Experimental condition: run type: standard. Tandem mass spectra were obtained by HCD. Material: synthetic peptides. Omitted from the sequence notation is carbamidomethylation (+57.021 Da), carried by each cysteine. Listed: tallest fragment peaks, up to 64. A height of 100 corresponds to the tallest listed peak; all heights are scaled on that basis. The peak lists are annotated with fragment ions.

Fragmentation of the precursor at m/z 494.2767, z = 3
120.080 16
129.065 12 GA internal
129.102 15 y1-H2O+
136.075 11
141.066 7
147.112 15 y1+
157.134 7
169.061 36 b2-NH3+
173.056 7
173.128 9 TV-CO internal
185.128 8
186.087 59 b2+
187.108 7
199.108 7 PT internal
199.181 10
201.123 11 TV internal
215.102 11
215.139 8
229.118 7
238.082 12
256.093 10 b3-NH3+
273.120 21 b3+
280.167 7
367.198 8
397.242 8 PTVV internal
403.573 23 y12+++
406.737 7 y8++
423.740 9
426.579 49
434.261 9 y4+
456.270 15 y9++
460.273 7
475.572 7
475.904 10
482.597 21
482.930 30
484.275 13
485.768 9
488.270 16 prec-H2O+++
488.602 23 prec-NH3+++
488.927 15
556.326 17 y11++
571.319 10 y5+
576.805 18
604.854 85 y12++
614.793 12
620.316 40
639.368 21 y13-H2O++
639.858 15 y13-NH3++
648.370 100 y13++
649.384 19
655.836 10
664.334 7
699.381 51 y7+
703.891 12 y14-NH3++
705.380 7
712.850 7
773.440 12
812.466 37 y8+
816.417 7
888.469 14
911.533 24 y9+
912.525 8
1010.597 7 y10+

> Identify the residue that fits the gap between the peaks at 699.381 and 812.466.
Gap: 113.085 | Match: leucine or isoleucine (L/I) | Residue mass: 113.084

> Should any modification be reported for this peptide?
None.

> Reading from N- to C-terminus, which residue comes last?
The residue is lysine (K).

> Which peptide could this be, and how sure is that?
#1 GQSPTVVLGAHSLSK, 99%